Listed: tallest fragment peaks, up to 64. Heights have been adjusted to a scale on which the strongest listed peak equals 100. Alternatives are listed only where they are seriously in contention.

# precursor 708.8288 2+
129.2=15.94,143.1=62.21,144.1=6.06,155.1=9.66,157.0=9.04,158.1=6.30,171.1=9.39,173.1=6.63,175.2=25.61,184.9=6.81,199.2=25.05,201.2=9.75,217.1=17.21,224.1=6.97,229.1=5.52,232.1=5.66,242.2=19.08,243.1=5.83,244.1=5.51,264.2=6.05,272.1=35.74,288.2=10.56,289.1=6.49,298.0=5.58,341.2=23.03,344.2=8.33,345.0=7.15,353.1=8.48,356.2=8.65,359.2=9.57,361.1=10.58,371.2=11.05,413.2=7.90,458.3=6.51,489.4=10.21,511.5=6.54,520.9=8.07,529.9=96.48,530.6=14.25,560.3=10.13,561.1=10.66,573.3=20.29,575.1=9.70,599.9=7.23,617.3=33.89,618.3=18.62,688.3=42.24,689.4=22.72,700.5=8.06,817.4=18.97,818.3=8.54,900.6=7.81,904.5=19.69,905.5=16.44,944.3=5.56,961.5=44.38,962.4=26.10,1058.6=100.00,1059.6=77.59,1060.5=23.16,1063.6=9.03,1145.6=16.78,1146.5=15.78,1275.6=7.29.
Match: AAESPGSEAGAQWR [very strong, 99%]
Molecular formula: C59H89N19O22; Mass error: +0.1 ppm; Backbone bonds with an ion: 12 of 13; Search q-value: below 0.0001; Measured neutral mass: 1415.643 Da; Stretches of unproven order: none
Annotation:
* 143.1 = b_2
* 175.2 = y_1
* 272.1 = b_3
* 341.2 = b_4-18
* 344.2 = y_2-17
* 359.2 = b_4
* 361.1 = y_2
* 489.4 = y_3
* 520.9 = y_10-18(2+)
* 529.9 = y_10(2+)
* 560.3 = y_4
* 573.3 = y_11(2+)
* 617.3 = y_5
* 688.3 = y_6
* 689.4 = y_6 M+1
* 817.4 = y_7
* 818.3 = y_7 M+1
* 904.5 = y_8
* 961.5 = y_9
* 962.4 = y_9 M+1
* 1058.6 = y_10
* 1059.6 = y_10 M+1
* 1145.6 = y_11

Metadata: Derived from Mycolicibacterium smegmatis. Cells grown in 7H9 to OD600 0.8, lysed by lysozyme, bead-beating and sonication; proteins run briefly on SDS-PAGE, in-gel trypsin digestion; nanoLC on Orbitrap Fusion, HCD, label-free. enzyme=trypsin. MS used: Orbitrap Fusion. Fragment tolerance: 0.5 m/z.